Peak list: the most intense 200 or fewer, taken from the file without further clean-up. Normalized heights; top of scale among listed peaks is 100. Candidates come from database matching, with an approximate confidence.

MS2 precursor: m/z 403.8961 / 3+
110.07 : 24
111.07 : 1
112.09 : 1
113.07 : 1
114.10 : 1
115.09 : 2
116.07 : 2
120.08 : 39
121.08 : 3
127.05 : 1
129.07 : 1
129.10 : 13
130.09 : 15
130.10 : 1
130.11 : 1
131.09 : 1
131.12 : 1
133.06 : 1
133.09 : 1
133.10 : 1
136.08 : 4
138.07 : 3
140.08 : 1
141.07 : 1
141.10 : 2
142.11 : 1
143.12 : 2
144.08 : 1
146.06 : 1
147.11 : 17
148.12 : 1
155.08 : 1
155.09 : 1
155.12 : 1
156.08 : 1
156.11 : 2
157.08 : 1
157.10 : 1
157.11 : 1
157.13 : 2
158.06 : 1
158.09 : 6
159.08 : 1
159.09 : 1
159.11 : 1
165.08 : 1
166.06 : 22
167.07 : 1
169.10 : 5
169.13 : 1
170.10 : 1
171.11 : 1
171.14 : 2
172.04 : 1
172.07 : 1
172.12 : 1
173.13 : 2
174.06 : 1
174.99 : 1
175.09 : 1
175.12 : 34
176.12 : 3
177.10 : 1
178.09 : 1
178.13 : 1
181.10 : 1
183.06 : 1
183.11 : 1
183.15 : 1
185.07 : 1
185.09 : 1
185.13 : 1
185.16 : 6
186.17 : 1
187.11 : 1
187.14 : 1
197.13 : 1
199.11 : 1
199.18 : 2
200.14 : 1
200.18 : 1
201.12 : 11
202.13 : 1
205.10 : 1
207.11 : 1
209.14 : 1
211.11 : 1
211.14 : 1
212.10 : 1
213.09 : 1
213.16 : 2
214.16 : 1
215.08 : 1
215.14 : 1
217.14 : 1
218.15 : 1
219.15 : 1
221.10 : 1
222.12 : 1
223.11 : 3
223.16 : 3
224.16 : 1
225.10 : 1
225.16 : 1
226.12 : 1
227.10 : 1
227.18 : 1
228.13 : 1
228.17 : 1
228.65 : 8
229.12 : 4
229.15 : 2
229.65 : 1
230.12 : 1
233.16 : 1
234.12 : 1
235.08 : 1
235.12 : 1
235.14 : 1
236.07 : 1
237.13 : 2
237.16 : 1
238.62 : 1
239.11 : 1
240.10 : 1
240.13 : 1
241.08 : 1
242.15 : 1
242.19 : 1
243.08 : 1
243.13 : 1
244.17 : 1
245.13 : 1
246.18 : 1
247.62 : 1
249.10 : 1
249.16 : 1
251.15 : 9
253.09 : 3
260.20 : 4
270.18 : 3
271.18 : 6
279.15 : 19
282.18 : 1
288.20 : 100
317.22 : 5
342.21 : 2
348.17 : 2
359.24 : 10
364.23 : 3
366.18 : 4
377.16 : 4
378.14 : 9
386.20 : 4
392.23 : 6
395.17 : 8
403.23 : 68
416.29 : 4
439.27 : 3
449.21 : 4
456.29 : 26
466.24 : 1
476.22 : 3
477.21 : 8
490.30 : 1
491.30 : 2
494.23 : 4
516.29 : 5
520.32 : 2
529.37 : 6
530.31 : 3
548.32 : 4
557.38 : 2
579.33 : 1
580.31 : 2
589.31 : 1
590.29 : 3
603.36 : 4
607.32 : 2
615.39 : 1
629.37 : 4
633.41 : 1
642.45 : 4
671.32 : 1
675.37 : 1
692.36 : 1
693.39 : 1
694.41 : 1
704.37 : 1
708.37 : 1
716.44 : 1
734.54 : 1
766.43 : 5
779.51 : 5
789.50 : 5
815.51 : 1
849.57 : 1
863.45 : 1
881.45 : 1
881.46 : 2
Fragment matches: 288.20 -> y2, 120.08 -> immonium F, 175.12 -> y1, 456.29 -> y4, 110.07 -> immonium H, 359.24 -> y3, 378.14 -> b3-NH3, 228.65 -> y4^2+, 395.17 -> b3, 477.21 -> b4-NH3, 185.16 -> internal-VL-CO, 158.09 -> y1-NH3, 271.18 -> y2-NH3, 169.10 -> internal-PA, 494.23 -> b4, 603.36 -> y5, 366.18 -> internal-EHV, 377.16 -> b3-H2O, 476.22 -> b4-H2O, 121.08 -> immonium F isotope, 590.29 -> b5-NH3, 439.27 -> y4-NH3, 176.12 -> y1 isotope, 141.10 -> internal-PA-CO, 607.32 -> b5, 237.13 -> internal-HV, 213.16 -> internal-VL, 157.13 -> internal-AI-CO, 229.15 -> y4^2+ isotope, 342.21 -> y3-NH3, 348.17 -> internal-EHV-H2O, 112.09 -> immonium R-NH3, 716.44 -> y6, 282.18 -> internal-PAI, 209.14 -> internal-HV-CO, 579.33 -> a5, 240.10 -> b2-H2O, 157.11 -> y1-H2O, 186.17 -> internal-VL-CO isotope, 466.24 -> a4, 185.13 -> internal-AI, 589.31 -> b5-H2O, 111.07 -> immonium H isotope, 245.13 -> internal-FP, 238.62 -> b4-H2O^2+, 214.16 -> internal-VL isotope, 815.51 -> y7, 142.11 -> internal-PA-CO isotope, 247.62 -> b4^2+, 229.65 -> y4^2+ 2nd isotope, 170.10 -> internal-PA isotope, 239.11 -> b4-NH3^2+, 241.08 -> b2-NH3
Best hit: QEHVLFPAIR
Probability correct: 50%
Alternatives: QEHVIFPALR, 50%
The I/L forms fit the peaks equally well.

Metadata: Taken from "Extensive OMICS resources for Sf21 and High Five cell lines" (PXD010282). The study's record names Spodoptera frugiperda and Trichoplusia ni. Recorded for this sample: strain: Sf21; material: cells; extract: tryptic peptides, high pH reversed-phase prefractionated; method: MaxQuant Andromeda peak list, HCD FTMS. Protein cleavage by trypsin. Note that fragments of known charge are reported as if singly charged.